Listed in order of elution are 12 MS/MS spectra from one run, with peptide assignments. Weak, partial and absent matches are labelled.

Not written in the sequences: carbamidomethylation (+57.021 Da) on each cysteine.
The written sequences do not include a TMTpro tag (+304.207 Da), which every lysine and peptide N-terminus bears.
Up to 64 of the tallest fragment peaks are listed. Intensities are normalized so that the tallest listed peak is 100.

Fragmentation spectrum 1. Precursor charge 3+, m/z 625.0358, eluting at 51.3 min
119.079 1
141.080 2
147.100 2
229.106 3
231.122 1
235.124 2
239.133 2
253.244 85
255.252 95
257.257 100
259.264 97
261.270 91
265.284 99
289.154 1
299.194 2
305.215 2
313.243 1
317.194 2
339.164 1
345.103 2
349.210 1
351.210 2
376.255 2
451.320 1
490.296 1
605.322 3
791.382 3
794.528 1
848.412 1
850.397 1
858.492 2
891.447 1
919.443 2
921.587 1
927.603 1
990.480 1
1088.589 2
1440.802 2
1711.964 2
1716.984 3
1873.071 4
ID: AGGDADGAAKK
Est. probability: 0.90
Peak annotations: whole tag 305.215, b1 376.255, y1 451.320, b3 490.296, b4 605.322, b6 791.382, b7 848.412, a8 891.447, b8 919.443, b9 990.480

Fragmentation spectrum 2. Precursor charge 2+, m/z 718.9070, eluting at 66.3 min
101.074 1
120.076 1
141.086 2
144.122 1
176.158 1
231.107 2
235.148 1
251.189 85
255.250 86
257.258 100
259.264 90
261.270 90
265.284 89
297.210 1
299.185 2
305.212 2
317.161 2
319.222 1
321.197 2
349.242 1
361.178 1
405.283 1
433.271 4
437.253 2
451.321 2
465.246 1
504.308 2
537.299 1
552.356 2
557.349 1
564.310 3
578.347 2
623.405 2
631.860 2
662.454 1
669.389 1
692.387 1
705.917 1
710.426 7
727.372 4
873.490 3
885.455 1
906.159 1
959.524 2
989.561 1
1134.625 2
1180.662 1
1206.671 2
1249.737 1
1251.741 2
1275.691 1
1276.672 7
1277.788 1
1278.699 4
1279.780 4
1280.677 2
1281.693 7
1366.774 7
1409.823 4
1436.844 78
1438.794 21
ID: CVYSATK
Est. probability: 0.90
Peak annotations: whole tag 305.212, y5 2+ 437.253, y1 451.321, b1 465.246, b2 564.310, y3 623.405, y4 710.426, b3 727.372, y5 873.490, b5 885.455

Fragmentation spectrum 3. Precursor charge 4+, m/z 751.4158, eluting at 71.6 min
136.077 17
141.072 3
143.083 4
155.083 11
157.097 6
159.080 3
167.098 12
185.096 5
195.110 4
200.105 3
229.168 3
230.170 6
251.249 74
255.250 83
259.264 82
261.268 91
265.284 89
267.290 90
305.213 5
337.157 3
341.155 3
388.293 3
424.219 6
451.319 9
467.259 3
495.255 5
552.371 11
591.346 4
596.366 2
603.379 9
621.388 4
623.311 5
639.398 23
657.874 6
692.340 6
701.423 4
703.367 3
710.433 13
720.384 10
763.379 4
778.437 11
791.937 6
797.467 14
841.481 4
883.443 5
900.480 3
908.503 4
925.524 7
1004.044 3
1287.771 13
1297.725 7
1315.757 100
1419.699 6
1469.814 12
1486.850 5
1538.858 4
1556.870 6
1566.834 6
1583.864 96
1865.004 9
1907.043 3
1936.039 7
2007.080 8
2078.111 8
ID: TGQEYKPGNPPSAAAQSASTK
Est. probability: 0.99
Peak annotations: imm Y 136.077, whole tag 305.213, internal PPSAA 424.219, y1 451.319, internal PPSAAA 495.255, y2 552.371, b3 591.346, y3-H2O 621.388, y3 639.398, internal KPGN 701.423, y4 710.433, b4 720.384, y5 797.467, b5 883.443, y6-NH3 908.503, y6 925.524, b14 2+ 1004.044, b6-H2O 1297.725, b6 1315.757, b8 1469.814, b9-NH3 1566.834, b9 1583.864, b12 1865.004, b13 1936.039, b14 2007.080, b15 2078.111

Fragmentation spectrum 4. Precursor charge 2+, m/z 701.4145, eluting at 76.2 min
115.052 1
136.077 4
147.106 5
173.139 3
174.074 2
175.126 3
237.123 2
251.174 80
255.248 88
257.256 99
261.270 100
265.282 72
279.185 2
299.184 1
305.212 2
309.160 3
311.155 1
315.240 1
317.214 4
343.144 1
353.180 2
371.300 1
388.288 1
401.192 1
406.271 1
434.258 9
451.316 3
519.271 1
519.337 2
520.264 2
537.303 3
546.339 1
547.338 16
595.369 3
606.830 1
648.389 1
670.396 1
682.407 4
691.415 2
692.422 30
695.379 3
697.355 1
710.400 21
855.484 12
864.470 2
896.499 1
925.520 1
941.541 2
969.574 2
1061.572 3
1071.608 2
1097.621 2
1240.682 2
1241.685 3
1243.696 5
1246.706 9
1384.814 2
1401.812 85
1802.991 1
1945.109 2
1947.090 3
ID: EIYPGSK
Est. probability: 0.90
Peak annotations: imm Y 136.077, whole tag 305.212, b1 434.258, y1 451.316, b2 547.338, y3 595.369, a3 682.407, y4 692.422, b3 710.400, y5 855.484, b5 864.470, precursor 1401.812

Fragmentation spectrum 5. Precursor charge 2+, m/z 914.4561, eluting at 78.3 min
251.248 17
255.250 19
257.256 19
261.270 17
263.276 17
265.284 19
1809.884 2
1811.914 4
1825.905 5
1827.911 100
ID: TNGMCSVCYK
Est. probability: 0.60
Peak annotations: precursor 1827.911

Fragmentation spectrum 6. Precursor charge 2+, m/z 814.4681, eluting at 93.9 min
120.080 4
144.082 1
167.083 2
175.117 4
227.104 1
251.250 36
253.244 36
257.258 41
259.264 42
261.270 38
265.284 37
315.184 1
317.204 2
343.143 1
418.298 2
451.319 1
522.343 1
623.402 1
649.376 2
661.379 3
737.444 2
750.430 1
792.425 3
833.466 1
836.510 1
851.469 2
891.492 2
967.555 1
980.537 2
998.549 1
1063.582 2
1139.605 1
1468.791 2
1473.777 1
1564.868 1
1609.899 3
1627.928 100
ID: INEMVNTAK
Est. probability: 0.90
Peak annotations: b1 418.298, y1 451.319, y3 623.402, b3 661.379, y4 737.444, b4 792.425, y5 836.510, b5 891.492, y6 967.555, precursor 1627.928

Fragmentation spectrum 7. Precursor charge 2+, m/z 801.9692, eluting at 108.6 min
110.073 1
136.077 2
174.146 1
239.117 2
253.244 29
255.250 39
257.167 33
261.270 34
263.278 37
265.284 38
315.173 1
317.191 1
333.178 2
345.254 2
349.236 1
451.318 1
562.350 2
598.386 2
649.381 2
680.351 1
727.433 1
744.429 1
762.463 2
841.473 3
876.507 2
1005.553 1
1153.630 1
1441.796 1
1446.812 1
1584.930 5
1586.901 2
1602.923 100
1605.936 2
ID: GSLSINEFK
Est. probability: 0.90
Peak annotations: y1 451.318, b3 562.350, y2 598.386, b4 649.381, y3 727.433, b5 762.463, y4 841.473, b6 876.507, b7 1005.553, precursor 1602.923

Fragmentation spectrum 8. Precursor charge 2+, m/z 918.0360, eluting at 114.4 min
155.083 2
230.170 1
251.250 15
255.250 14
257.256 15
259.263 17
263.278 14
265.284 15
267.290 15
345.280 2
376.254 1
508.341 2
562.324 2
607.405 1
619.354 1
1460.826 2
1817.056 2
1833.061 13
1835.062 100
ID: AWGPGLEGGVVGK
Est. probability: 0.90
Peak annotations: b1 376.254, y2 508.341, b2 562.324, y3 607.405, b3 619.354, precursor 1835.062

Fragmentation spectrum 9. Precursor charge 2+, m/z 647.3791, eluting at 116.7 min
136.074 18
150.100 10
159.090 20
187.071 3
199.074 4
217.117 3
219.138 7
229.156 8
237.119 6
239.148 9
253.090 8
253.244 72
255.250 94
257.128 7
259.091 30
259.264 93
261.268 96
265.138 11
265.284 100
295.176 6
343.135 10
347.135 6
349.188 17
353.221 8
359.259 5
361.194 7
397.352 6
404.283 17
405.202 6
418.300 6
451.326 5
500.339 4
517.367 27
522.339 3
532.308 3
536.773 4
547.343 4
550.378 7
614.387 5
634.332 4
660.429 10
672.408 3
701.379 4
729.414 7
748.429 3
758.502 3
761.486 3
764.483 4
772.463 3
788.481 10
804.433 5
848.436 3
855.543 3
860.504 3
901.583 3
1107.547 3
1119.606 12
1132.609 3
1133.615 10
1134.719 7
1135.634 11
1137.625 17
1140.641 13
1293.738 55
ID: EILQIMSR
Est. probability: 0.90
Peak annotations: b2 547.343, y5 634.332, b3 660.429, y6-H2O 729.414, b4 788.481, y7 860.504, b5 901.583

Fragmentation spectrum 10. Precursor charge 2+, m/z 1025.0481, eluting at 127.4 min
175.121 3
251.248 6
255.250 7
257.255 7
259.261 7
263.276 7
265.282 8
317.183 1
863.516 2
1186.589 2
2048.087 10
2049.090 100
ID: STASVIPSGVEWIQDR
Est. probability: 0.60
Peak annotations: y1 175.121, b6 863.516, y10 1186.589, precursor 2049.090

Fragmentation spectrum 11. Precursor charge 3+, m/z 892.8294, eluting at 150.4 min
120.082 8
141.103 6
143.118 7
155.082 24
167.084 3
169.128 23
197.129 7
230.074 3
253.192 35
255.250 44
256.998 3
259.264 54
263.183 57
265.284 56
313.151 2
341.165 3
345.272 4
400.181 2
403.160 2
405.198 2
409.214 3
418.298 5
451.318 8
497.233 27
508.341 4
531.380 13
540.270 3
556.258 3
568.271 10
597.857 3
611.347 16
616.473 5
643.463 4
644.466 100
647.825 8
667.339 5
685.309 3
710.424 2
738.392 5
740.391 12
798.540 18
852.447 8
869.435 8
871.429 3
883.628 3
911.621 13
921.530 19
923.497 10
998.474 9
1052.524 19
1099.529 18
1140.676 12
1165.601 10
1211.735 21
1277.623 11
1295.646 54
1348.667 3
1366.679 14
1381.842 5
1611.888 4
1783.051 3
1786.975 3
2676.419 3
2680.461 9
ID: ILIPGINDAVAPVTEEECK
Est. probability: 0.99
Peak annotations: internal GIND 400.181, b1 418.298, y1 451.318, internal PGIND 497.233, b2 531.380, internal PVTEE 556.258, internal PGINDA 568.271, y2 611.347, a3 616.473, b3 644.466, y3 740.391, b5 798.540, y4 869.435, a6 883.628, b6 911.621, y5 998.474, y6 1099.529, b8 1140.676, b9 1211.735, y8-H2O 1277.623, y8 1295.646, y9-H2O 1348.667, y9 1366.679, b11 1381.842
Likely also present: VTTMDAELEFAIQPNTTGK/3 at m/z 892.15, with y2 508.341, b5 852.447, y6 921.530, b7 1052.524, b8 1165.601

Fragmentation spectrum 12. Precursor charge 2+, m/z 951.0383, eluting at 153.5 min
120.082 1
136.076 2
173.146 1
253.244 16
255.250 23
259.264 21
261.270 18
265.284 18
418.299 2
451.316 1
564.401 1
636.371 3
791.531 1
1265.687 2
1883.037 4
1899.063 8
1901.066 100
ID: ISMPDFDLNLK
Est. probability: 0.90
Peak annotations: imm F 120.082, b1 418.299, y1 451.316, y2 564.401, b3 636.371, y4 791.531, y8 1265.687, precursor 1901.066

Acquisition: The sample material stems from Cricetulus griseus. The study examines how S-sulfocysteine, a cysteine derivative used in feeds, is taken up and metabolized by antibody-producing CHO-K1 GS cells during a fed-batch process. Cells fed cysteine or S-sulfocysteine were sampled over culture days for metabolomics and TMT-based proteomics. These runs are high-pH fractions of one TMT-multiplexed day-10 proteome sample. Conditions of this sample: run type: fraction series; strain: CHO-K1 GS; material: cells; extract: tryptic peptides, high pH reversed-phase fraction; fraction: fraction 3. Enzyme used for proteolysis: trypsin. Spectra were acquired on timsTOF Pro.